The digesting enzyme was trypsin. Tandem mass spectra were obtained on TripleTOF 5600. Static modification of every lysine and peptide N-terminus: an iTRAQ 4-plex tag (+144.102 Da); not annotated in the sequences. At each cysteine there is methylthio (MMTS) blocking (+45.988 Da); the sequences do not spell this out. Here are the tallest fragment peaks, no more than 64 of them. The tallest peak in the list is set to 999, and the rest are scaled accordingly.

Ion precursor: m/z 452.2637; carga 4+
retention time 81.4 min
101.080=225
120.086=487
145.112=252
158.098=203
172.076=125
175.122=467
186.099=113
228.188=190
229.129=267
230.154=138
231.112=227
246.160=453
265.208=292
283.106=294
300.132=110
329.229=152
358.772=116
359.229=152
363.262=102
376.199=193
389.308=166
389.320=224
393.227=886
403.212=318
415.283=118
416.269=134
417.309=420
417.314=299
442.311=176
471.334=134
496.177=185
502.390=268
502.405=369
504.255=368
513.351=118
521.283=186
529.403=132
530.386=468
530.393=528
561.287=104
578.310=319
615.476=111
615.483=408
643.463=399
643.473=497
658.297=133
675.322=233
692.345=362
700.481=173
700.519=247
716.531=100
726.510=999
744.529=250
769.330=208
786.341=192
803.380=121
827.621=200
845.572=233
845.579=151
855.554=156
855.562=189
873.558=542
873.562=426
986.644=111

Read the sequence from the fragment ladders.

Converting the precursor at m/z 452.2637 (4+) to neutral mass gives 1805.026 Da.

Take water plus a proton (19.018) as the start and read the y series from the C-terminus:
y1 175.122: +156.104 = R
y2 246.160: +71.038 = A
y3 393.227: +147.067 = F
y4 521.283: +128.056 = Q
y5 578.310: +57.027 = G
y6 692.345: +114.035 = N
Going from the last y ion to the whole peptide (MH+): 1113.69 = a gap of unknown composition

b ladder, read from the N-terminal end, beginning with a proton (1.007):
b1 417.309: +416.302 = K(+144.10) with the terminal +144.10
b2 530.393: +113.084 = L/I
b3 643.473: +113.080 = L/I
b4 744.529: +101.056 = T
b5 873.562: +129.033 = E
b6 986.644: +113.082 = L/I

The complement of y 692.345 lies 128.05 from b 986.644: Q

Peptide: KILTEIQNGQFAR | calculated mass: 1805.040 Da. The ladders do not distinguish L from I.

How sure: high, 99%
Fragment annotation:
ion	m/z
y1	175.122
y2-NH3	229.129
y2	246.160
int. QNG	300.132
y3-NH3	376.199
a1	389.308
y3	393.227
b1	417.309
a2	502.390
y4-NH3	504.255
y4	521.283
b2	530.393
y5-NH3	561.287
y5	578.310
a3	615.483
b3	643.473
y6-NH3	675.322
y6	692.345
a4	716.531
b4-H2O	726.510
b4	744.529
y7-NH3	803.380
a5	845.572
b5-H2O	855.554
b5	873.562
b6	986.644